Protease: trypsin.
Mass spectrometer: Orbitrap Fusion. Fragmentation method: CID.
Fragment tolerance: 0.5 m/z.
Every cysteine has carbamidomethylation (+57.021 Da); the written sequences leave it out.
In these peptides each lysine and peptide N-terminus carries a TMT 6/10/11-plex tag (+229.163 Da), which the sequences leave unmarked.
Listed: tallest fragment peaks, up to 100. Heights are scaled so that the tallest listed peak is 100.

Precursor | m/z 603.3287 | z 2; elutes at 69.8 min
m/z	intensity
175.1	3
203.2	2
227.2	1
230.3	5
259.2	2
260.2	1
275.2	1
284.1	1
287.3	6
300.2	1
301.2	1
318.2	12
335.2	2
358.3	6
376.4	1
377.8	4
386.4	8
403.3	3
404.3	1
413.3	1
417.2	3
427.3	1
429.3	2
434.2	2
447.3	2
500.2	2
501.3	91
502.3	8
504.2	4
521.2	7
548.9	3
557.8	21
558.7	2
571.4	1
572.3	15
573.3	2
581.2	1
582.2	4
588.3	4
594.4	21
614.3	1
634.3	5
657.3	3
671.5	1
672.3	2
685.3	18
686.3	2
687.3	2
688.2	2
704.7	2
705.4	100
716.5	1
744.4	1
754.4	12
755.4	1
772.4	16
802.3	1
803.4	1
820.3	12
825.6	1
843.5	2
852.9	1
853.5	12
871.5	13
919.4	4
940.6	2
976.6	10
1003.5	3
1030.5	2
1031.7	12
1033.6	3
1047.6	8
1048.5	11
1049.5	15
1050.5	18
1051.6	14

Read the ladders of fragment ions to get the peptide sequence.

With a charge of 2+, the precursor at m/z 603.3287 amounts to 1204.643 Da as a neutral molecule.

The y-ion series, read from the C-terminus, with a start of 19.018 (water plus a proton):
y1 175.1: +156.1 = R
y3 434.2: +259.1 = a gap, perhaps C(+57.02) + V, or M + Q
y4 521.2: +87.0 = S
y5 634.3: +113.1 = L/I
y6 705.4: +71.1 = A
y7 820.3: +114.9 = D
y8 919.4: +99.1 = V
MH+ exceeds the last y ion by 286.3, corresponding to G with the terminal +229.16

b series (read from the N-terminus; start 1.007, a proton):
b1 287.3: +286.3 = G with the terminal +229.16
b2 386.4: +99.1 = V
b3 501.3: +114.9 = D
b4 572.3: +71.0 = A
b5 685.3: +113.0 = L/I
b6 772.4: +87.1 = S
b7 871.5: +99.1 = V
b8 1031.7: +160.2 = C(+57.02)
From the end of the b ladder to the whole peptide (MH+, less water): 155.9 = R

The peptide that matches is GVDAISVCR, with a calculated mass of 1204.644 Da. The ladders do not distinguish L from I.

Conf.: very strong
Annotation: 705.4: y6, 501.3: b3, 594.4: precursor-H2O^2+, 685.3: b5, 772.4: b6, 572.3: b4, 871.5: b7, 1031.7: b8, 853.5: b7-H2O, 318.2: y2-NH3 or y5^2+, 754.4: b6-H2O, 820.3: y7, 386.4: b2, 502.3: b3 M+1, 521.2: y4, 358.3: a2, 287.3: b1, 634.3: y5, 919.4: y8, 504.2: y4-NH3, 657.3: a5, 175.1: y1, 1003.5: a8, 417.2: y3-NH3, 434.2: y3, 573.3: b4 M+1, 686.3: b5 M+1, 755.4: b6-H2O M+1